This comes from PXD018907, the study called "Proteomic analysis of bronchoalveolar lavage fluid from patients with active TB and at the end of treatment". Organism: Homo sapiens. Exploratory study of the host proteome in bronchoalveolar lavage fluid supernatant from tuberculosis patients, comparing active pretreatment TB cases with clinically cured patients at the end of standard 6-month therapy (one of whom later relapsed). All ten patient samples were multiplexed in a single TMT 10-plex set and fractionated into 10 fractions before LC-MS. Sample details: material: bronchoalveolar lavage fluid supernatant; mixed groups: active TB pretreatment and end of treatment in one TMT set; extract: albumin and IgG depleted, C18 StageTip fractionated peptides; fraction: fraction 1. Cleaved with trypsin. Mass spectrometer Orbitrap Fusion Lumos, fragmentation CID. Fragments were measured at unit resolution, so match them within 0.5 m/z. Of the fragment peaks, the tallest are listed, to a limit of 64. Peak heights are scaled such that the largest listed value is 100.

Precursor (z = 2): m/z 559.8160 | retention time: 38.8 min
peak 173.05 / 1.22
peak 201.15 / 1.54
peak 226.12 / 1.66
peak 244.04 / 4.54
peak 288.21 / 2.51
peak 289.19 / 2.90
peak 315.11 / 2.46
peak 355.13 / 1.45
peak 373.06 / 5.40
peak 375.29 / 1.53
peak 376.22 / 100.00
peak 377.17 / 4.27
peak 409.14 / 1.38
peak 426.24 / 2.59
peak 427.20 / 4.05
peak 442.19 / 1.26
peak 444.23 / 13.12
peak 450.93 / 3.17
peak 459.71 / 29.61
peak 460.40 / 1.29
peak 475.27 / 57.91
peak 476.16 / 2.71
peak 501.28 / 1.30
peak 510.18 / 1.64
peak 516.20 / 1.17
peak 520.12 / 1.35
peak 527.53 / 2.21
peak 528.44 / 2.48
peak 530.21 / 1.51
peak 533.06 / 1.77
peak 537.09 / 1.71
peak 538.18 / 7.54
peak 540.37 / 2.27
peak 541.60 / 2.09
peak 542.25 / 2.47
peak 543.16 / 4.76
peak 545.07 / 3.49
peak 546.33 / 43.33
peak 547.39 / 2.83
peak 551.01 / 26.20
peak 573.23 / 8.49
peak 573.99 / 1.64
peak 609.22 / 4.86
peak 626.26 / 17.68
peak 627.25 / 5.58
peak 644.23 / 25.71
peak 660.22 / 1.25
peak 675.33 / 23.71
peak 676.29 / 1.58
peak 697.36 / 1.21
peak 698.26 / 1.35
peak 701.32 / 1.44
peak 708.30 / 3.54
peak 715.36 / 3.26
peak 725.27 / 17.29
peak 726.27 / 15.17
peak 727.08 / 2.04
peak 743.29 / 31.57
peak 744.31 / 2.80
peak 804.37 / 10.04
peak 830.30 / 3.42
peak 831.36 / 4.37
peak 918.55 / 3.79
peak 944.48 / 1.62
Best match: SLNEEAVK[TMT6plex], 99%
Mods: a TMT 6/10/11-plex tag on K8 | Formula: C45[13C]4H84N11[15N]O17 | Calculated monoisotopic mass: 1117.6182 Da | Share of listed intensity explained: 79% | Cleavages seen: 6 of 7 | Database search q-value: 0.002 | Species: Homo sapiens
Peak labels:
315.11 b3+
376.22 y1+
377.17 y1+ isotope
426.24 b4-H2O+
427.20 b4-NH3+
444.23 b4+
459.71 y6++
475.27 y2+
476.16 y2+ isotope
546.33 y3+
547.39 y3+ isotope
551.01 precursor-H2O++
573.23 b5+
626.26 b6-H2O+
644.23 b6+
675.33 y4+
676.29 y4+ isotope
715.36 a7+
725.27 b7-H2O+
743.29 b7+
744.31 b7+ isotope
804.37 y5+
918.55 y6+